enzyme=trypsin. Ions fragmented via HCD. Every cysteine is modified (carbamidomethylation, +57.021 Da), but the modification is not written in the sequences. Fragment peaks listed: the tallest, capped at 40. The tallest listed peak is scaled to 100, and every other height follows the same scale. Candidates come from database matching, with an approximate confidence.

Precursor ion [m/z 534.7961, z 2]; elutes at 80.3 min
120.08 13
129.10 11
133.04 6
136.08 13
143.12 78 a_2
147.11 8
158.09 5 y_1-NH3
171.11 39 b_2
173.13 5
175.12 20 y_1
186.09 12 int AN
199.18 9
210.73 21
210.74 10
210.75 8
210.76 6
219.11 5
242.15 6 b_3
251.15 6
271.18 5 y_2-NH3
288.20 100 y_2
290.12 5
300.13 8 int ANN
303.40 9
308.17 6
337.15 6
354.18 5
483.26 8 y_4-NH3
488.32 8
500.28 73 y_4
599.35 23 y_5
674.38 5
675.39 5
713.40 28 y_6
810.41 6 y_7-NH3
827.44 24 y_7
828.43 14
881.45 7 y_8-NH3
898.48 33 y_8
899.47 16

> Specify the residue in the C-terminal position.
Arginine [R].

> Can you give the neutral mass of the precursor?
(m/z − 1.00728) × 2 = 1067.578 Da.

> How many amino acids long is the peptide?
10 residues.

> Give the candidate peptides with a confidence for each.
GIANNVPDLR (0.99)